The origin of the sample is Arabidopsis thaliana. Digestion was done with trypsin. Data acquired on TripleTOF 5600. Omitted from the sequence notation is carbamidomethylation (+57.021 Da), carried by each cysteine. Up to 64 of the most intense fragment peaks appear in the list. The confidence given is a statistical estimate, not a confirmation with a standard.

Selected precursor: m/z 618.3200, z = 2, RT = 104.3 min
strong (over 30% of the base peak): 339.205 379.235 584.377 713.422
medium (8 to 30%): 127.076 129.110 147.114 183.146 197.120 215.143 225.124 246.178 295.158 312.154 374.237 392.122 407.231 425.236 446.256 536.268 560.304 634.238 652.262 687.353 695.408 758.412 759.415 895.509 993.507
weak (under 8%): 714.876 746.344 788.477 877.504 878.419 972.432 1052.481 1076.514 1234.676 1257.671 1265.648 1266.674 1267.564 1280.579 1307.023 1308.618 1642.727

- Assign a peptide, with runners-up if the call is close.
  ELS(ph)LEPLQVK (0.99)

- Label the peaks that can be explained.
  147.114 → y1
246.178 → y2
374.237 → y3
584.377 → y5
713.422 → y6
993.507 → y8
652.262 → b5
695.408 → y6-H2O
895.509 → y8-H3PO4
225.124 → b2-H2O
312.154 → b3-H3PO4
392.122 → b3-H2O
425.236 → b4-H3PO4
634.238 → b5-H2O
972.432 → b8-H2O
215.143 → a2
339.205 → int. PLQ